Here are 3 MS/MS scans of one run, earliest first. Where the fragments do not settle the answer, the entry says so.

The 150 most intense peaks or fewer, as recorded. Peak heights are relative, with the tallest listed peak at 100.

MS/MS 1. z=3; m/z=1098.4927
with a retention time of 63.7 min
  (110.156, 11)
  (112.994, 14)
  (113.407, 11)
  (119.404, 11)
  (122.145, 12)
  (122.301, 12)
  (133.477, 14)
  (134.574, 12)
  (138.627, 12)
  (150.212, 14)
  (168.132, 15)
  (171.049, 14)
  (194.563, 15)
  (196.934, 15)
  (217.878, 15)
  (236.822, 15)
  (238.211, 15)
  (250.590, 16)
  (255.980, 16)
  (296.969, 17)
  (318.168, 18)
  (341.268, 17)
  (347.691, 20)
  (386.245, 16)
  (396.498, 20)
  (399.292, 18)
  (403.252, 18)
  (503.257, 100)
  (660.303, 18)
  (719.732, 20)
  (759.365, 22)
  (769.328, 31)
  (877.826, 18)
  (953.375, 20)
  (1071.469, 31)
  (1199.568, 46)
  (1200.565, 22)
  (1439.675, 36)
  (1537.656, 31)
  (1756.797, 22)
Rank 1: KANSTQEPSQQPASSGASPLSASEGPES[Phospho]PGSSR
How sure: 60%
Runners-up: none of these, 40%
Precursor neutral mass: 3292.456 Da
Labelled peaks:
503.257 y5
759.365 b7
769.328 y15++
953.375 y9
1071.469 y11-H3PO4
1199.568 b11
1200.565 b11 iso1
1439.675 y15-H3PO4
1537.656 y15

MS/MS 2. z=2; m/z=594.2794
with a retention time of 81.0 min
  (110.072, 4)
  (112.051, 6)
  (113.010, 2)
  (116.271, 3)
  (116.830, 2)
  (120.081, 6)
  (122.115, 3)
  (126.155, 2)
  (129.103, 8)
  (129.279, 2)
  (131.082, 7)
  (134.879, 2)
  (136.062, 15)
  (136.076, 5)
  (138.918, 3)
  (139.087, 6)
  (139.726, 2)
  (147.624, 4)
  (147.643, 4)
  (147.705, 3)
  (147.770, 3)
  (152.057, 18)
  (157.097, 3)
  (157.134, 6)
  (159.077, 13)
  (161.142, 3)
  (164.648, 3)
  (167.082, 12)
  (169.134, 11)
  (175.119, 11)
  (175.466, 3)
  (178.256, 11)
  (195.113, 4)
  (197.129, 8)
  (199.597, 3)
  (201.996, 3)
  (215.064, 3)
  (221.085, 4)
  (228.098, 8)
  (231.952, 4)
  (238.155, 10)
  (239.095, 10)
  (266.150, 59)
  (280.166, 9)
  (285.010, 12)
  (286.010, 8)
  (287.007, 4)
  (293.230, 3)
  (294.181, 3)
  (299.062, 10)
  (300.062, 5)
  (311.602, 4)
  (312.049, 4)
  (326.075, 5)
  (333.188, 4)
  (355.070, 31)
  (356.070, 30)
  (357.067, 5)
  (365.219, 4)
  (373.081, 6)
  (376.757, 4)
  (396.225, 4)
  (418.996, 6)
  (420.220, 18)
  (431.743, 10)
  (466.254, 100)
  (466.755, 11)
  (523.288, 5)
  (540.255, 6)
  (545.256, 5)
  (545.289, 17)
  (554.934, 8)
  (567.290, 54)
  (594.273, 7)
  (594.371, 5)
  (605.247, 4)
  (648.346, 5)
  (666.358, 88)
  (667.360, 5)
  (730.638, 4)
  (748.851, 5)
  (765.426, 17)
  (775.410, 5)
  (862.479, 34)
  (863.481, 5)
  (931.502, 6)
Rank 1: SAS[Phospho]PVVFSSAR
How sure: 99%
Modified residues: phosphorylation on S3 | Monoisotopic mass: 1186.5384 Da | Taxon: Mus musculus | Precursor neutral mass: 1186.544 Da
Labelled peaks:
120.081 Imm-F
131.082 a2
159.077 b2
169.134 int(PV-CO)
175.119 y1
197.129 int(PV)
228.098 b3-H3PO4
326.075 b3
333.188 y3
420.220 y4
431.743 y8++
466.254 y9-H3PO4++
466.755 y9-H3PO4++ iso1
523.288 b6-H3PO4
545.289 parent-H3PO4++
567.290 y5
594.273 parent++
648.346 y6-H2O
666.358 y6
667.360 y6 iso1
765.426 y7
862.479 y8
863.481 y8 iso1
931.502 y9-H3PO4

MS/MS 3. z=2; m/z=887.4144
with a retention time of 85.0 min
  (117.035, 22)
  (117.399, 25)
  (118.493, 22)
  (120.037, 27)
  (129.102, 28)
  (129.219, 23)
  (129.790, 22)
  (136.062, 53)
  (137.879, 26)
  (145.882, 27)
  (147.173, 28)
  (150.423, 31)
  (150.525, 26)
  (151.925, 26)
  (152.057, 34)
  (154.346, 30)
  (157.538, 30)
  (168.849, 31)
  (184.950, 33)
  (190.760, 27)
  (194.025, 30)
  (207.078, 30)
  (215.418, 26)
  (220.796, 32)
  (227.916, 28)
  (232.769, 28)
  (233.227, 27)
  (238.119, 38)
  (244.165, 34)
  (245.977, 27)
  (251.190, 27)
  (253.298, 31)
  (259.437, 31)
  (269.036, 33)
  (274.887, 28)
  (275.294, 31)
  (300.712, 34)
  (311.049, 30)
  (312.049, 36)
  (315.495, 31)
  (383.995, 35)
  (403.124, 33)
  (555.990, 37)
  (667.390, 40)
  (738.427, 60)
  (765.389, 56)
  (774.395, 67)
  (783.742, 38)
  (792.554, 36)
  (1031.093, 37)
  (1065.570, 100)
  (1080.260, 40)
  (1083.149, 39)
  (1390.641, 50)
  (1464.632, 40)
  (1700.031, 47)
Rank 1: GAPSASAS[Phospho]PTEAGPLRPQ
How sure: 85%
Runners-up: GAPSAS[Phospho]ASPTEAGPLRPQ, 5%
Localization is not certain.
Modified residues: phosphorylation on S8 | Monoisotopic mass: 1772.8094 Da | Taxon: Mus musculus | Precursor neutral mass: 1772.814 Da
Labelled peaks for the first candidate:
667.390 y6
738.427 y7
765.389 b17-H3PO4++
774.395 y16-H3PO4++
1065.570 y10
1390.641 y13

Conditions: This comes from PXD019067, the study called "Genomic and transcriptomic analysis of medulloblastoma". Source species: Mus musculus. Recorded for this sample: material: cerebellar neural progenitor cells (primary culture); extract: phosphopeptides. Protein cleavage by trypsin. MS instrument: LTQ Orbitrap Elite.